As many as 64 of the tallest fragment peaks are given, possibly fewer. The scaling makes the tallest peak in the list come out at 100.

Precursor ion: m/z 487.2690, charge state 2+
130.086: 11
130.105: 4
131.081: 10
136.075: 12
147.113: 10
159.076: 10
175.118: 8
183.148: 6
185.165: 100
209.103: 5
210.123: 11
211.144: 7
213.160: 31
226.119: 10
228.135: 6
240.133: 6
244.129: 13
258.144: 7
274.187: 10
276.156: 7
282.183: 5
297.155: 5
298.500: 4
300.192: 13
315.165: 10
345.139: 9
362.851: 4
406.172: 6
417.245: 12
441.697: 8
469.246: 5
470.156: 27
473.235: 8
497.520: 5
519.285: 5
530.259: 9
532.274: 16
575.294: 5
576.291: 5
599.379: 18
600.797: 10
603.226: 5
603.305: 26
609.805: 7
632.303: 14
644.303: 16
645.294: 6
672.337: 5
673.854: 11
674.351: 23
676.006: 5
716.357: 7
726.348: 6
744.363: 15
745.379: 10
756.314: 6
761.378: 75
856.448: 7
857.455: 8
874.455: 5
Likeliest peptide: VLSAADKGNV
Confidence in the match: very high, 99%
Modifications: none
Formula: C41H72N12O15
Theoretical neutral mass: 972.5240 Da
Share of listed intensity explained: 52%
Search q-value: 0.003
Source protein: Hemoglobin subunit alpha (HBA, P01966)
Protein positions: 2-11
Organism: Bos taurus
Termini: one end was not made by the enzyme
Order not shown by the fragments: K7-N9
Annotated peaks: 131.081 -> internal SA-CO | 159.076 -> internal SA | 185.165 -> a2 | 213.160 -> b2 | 244.129 -> internal DK | 282.183 -> b3-H2O | 300.192 -> b3 | 315.165 -> internal ADK | 345.139 -> internal SAAD | 417.245 -> y4 | 532.274 -> y5 | 603.305 -> y6 | 674.351 -> y7 | 744.363 -> y8-NH3 | 761.378 -> y8 | 856.448 -> b9 | 874.455 -> y9

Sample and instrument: The sample comes from Mus musculus. Proteins were subjected to digestion with trypsin. Instrument = Q Exactive; fragmentation = HCD.